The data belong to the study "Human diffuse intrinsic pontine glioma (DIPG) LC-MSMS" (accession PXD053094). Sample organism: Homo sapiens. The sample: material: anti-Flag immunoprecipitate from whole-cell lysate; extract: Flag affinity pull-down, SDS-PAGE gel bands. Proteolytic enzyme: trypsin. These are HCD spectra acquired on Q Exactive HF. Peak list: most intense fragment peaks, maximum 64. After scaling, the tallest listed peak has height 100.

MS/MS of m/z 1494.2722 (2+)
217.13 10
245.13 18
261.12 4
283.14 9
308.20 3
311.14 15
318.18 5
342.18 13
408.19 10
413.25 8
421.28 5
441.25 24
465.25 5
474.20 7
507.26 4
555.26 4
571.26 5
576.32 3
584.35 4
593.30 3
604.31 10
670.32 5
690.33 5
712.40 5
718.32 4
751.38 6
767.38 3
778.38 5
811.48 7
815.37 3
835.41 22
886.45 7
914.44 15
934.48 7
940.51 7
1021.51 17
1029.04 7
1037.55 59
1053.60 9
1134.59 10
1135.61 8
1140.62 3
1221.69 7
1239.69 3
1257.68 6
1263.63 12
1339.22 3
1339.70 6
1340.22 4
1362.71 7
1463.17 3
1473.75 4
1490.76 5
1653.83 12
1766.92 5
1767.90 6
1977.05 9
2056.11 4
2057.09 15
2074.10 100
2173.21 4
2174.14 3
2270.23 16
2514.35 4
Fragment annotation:
2074.10 → y19
1037.55 → y19 2+
441.25 → internal PFPV
835.41 → y8
245.13 → internal PF
1021.51 → y10
2270.23 → y21
2057.09 → y19-NH3
914.44 → b7
311.14 → b2
342.18 → internal PFP
1653.83 → y15
1263.63 → y12
217.13 → internal PF-CO
1134.59 → y11
408.19 → internal FYP
1977.05 → y18
283.14 → a2
1135.61 → y21 2+
934.48 → y9
1362.71 → y13
940.51 → y17 2+
1029.04 → y19-NH3 2+
886.45 → a7
474.20 → b3
1257.68 → y23 2+
1766.92 → y16
1490.76 → y14
690.33 → a5
465.25 → y4
712.40 → internal PPLLYQ
778.38 → y7
421.28 → internal PPLL
318.18 → y3
571.26 → b4
2056.11 → y19-H2O
718.32 → b5
584.35 → internal PPLLY
1473.75 → y14-NH3
261.12 → internal YP
555.26 → internal FYPF
2514.35 → y23
593.30 → y5
1339.22 → y24 2+
815.37 → b6
308.20 → internal PPL
Best match: YFYPFPVPPLLYQVELSVGGQQFNGK
ID confidence: 0.99
Runners-up: nothing close
Modifications: none; Chemical formula: C146H207N31O37; Calculated mass: 2986.5269 Da; Error: +1.0 ppm; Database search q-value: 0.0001; Protein match: Double-stranded RNA-binding protein Staufen homolog 1 (STAU1, O95793); Residues: 116-141; Neutral mass: 2986.530 Da; Residues the ladder does not order: Y1-F2, G20-Q21, N24-K26